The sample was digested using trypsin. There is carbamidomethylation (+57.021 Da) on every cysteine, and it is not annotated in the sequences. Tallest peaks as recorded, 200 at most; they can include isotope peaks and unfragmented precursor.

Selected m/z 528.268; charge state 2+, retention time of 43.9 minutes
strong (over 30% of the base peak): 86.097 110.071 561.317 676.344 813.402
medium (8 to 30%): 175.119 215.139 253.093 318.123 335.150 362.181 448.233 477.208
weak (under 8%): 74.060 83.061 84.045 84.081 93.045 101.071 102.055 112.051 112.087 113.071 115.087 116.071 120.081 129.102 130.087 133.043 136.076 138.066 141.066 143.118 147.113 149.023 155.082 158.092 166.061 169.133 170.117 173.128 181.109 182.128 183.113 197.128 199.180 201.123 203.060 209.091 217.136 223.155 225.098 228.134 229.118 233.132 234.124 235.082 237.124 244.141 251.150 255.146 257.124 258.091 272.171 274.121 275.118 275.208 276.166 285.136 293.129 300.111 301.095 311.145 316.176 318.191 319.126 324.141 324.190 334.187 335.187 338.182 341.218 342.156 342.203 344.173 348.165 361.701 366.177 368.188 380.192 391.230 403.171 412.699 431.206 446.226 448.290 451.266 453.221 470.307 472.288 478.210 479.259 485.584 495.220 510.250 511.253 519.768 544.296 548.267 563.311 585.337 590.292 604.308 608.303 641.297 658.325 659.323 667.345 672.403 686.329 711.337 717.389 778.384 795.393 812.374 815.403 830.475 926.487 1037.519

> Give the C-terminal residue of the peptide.
R, that is, arginine.

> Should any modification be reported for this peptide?
No.

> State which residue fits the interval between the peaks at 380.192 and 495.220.
The observed gap, 115.028, agrees with the residue mass of aspartate (D), 115.027.

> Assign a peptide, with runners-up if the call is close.
ELHDLICR (99%)

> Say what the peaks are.
84.045 is immonium E-H2O; 86.097 is immonium L/I; 102.055 is a1; 110.071 is immonium H; 112.087 is immonium R-NH3; 133.043 is immonium C(cam); 158.092 is y1-NH3; 175.119 is y1; 201.123 is internal-DL-CO; 215.139 is a2; 223.155 is internal-LH-CO; 225.098 is internal-HD-CO; 229.118 is internal-DL; 251.150 is internal-LH; 253.093 is internal-HD; 274.121 is internal-IC; 318.123 is y2-NH3; 319.126 is y2-NH3 M+1; 335.150 is y2; 342.203 is internal-DLI; 362.181 is b3-H2O; 366.177 is internal-LHD; 380.192 is b3; 431.206 is y3-NH3; 448.233 is y3; 477.208 is b4-H2O; 478.210 is b4-H2O M+1; 479.259 is internal-LHDL; 495.220 is b4; 544.296 is y4-NH3; 561.317 is y4; 590.292 is b5-H2O; 608.303 is b5; 659.323 is y5-NH3; 676.344 is y5; 795.393 is y6-H2O; 813.402 is y6; 926.487 is y7

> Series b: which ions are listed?
b3, b4 and b5.

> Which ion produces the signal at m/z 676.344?
The peak at m/z 676.344 is y5: the last 5 residues (DLICR), charge 1+.

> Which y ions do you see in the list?
y1, y2, y3, y4, y5, y6 and y7.

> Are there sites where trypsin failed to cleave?
There are none.